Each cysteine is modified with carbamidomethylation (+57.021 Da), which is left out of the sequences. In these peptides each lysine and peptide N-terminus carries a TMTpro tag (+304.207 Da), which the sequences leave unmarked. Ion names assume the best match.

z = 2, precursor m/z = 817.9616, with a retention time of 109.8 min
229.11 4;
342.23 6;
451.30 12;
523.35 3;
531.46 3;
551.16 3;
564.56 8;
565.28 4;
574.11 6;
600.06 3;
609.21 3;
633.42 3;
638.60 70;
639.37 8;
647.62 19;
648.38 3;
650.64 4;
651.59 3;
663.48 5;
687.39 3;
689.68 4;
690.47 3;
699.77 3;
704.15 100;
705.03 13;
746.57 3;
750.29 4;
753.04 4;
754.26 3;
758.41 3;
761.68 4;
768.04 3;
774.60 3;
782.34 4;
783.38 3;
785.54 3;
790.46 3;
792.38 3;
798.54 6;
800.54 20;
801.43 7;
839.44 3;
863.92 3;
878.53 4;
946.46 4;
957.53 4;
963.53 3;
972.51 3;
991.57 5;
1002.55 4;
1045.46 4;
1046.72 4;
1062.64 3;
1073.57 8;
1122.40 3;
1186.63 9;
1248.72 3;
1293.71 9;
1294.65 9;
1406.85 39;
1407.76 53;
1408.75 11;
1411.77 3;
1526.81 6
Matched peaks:
y2 +PL 229.11
y3 +L 342.23
y9 972.51
b3 +MNL 663.48
b6 +PGE 946.46
b7 +V 1045.46
b9 +TF 1293.71
b10 +L 1406.85
b5-NH3 or y7-H2O 800.54
b9+i 1294.65
Candidate: MNLPGEVTFLPL
Match probability: 0.75
Not ruled out: -
Observed mass: 1633.909 Da

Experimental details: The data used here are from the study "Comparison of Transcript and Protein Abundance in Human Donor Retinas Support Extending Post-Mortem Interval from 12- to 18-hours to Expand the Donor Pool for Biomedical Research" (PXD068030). The specimen is from Homo sapiens. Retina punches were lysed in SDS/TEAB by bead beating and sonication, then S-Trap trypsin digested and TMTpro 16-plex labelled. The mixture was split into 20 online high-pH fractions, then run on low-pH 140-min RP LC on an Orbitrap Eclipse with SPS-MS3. Experimental condition: material: retina (macular punch inferior to fovea); mixed in multiplex: post-mortem interval 12 h and 18 h, 7 donors; fraction: high pH fraction 29% acetonitrile. The protease used was trypsin. Tandem mass spectra were obtained on Orbitrap Eclipse by means of CID fragmentation. Expect fragment mass errors of up to 0.5 m/z.